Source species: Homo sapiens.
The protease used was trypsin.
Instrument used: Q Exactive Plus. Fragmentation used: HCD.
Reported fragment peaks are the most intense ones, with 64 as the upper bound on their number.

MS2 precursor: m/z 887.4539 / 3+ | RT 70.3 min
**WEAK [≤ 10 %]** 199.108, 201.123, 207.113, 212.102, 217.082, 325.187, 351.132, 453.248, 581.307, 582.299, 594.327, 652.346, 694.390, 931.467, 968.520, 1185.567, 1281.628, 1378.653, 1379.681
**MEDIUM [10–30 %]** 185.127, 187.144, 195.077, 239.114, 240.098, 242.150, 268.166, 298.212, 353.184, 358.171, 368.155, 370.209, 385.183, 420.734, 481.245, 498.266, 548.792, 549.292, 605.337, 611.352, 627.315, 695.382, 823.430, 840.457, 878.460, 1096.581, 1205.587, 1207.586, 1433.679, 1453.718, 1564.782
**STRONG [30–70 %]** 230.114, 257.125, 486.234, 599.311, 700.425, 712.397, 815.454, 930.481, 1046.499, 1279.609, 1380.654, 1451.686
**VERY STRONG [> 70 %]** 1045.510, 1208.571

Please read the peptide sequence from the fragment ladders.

The precursor has m/z 887.4539 and charge 3+, which gives a neutral mass of 2659.340 Da.

We read the y series from the C-terminus, starting from water plus a proton (19.018):
y1 185.127: +166.109 = R(+10.01)
y2 298.212: +113.085 = L/I
y? 700.425: +402.213 = an open gap
y? 815.454: +115.029 = D
y? 930.481: +115.027 = D
y? 1045.510: +115.029 = D
y? 1208.571: +163.061 = Y
y? 1279.609: +71.038 = A
y? 1380.654: +101.045 = T
y? 1451.686: +71.032 = A
y? 1564.782: +113.096 = L/I
From the end of the y ladder to the whole peptide (MH+): 1095.57 = an open gap

b ladder (N-terminus first), start = proton (1.007):
b2 230.114: +229.107 = maybe Q + T; order not shown
b3 358.171: +128.057 = Q
b4 486.234: +128.063 = Q
b5 599.311: +113.077 = L/I
b6 712.397: +113.086 = L/I
b7 840.457: +128.060 = Q
b8 968.520: +128.063 = Q
b9 1096.581: +128.061 = Q

These steps get as far as [229.107 Da]QQLLQQQLATAYDDD[402.213 Da]LR[Label:13C(6)15N(4)], leaving the gaps open. L is written for L/I.

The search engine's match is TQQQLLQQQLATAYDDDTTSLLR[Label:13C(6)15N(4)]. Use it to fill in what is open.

TQ weighs 229.106, for the gap of 229.107.
TTSL weighs 402.211, for the gap of 402.213.
Total: 2659.333 Da calculated, 2659.340 Da from the precursor.

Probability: 99%
What each peak is: 185.127 = y1; 201.123 = internal SL; 212.102 = b2-H2O; 217.082 = internal DT; 230.114 = b2; 242.150 = internal QL; 257.125 = internal QQ; 298.212 = y2; 358.171 = b3; 370.209 = internal QQL; 385.183 = internal QQQ; 486.234 = b4; 498.266 = internal QQQL; 581.307 = b5-H2O; 582.299 = b5-NH3; 599.311 = b5; 694.390 = b6-H2O; 695.382 = b6-NH3; 700.425 = y6; 712.397 = b6; 815.454 = y7; 823.430 = b7-NH3; 840.457 = b7; 930.481 = y8; 968.520 = b8; 1045.510 = y9; 1096.581 = b9; 1208.571 = y10; 1279.609 = y11; 1380.654 = y12; 1433.679 = y13-H2O; 1451.686 = y13; 1564.782 = y14